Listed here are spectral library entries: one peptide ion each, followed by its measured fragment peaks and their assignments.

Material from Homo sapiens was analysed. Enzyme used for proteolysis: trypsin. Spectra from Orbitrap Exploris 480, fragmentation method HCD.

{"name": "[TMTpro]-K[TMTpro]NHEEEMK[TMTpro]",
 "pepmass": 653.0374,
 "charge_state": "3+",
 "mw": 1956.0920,
 "peak_list": {"110.071": [0.05, "immonium H"],"173.149": 0.06,"175.118": 0.07,"179.169": 0.04,"230.170": 0.39,"232.176": 0.05,"233.180": 0.10,"305.214": [0.33, "cleaved tag"],"388.287": 0.05,"426.282": [0.08, "b2^2"],"451.319": [0.26, "y1"],"480.814": 0.11,"494.812": [0.11, "b3^2"],"520.310": 0.06,"545.337": 0.08,"559.334": [0.13, "b4^2"],"582.358": [0.18, "y2"],"582.398": 0.05,"609.856": 0.05,"610.335": 0.18,"623.855": [0.12, "b5^2"],"636.315": 0.07,"647.366": [0.11, "precursor-NH3^3"],"674.379": 0.05,"688.377": [0.20, "b6^2"],"696.442": 0.06,"711.402": [0.16, "y3"],"737.517": [0.08, "b1"],"753.894": [0.08, "b7^2"],"762.900": 0.05,"826.948": 0.06,"827.445": 0.08,"833.497": 0.05,"840.444": [0.21, "y4"],"851.555": [0.06, "b2"],"864.468": 0.08,"889.973": 0.07,"890.472": 0.14,"891.980": 0.07,"892.983": 0.19,"898.483": 0.21,"898.984": 0.58,"900.990": 0.38,"901.492": 0.82,"901.993": 1.00,"962.541": 0.07,"969.486": [0.13, "y5"],"1106.547": [0.10, "y6"],"1220.595": [0.09, "y7"],"1351.666": 0.04,"1554.789": 0.05,"1572.818": 0.08,"1617.803": 0.06,"1618.793": 0.08,"1626.823": 0.05,"1629.842": 0.12,"1634.824": 0.12,"1636.822": 0.15,"1637.826": 0.17,"1642.846": 0.07,"1643.849": 0.10,"1644.847": 0.15,"1646.861": 0.39,"1675.848": 0.05}}
Match probability: 99%